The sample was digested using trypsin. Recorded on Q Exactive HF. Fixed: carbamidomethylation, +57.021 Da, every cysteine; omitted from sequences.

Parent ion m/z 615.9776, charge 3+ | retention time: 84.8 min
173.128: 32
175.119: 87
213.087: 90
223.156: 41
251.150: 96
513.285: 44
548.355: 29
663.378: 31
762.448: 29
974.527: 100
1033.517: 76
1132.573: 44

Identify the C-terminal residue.
R, arginine.

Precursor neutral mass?
The expression (m/z − 1.00728) × 3 evaluates to 1844.911 Da.

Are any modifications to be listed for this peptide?
Yes - oxidation on M7.

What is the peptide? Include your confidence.
HLYVPDM[+15.9949]PDVDLFLR, confident

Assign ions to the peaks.
* 175.119 = y1
* 548.355 = y4
* 663.378 = y5
* 762.448 = y6
* 974.527 = y8
* 251.150 = b2
* 513.285 = b4
* 223.156 = a2
* 213.087 = internal-PD

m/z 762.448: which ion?
m/z 762.448: y6, the last 6 residues (VDLFLR), charge 1+.

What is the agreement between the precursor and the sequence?
From the calculated m/z, 615.9783, an error of -1.2 ppm follows.

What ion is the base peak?
Peak m/z 974.527 -> y8: the last 8 residues (PDVDLFLR), charge 1+.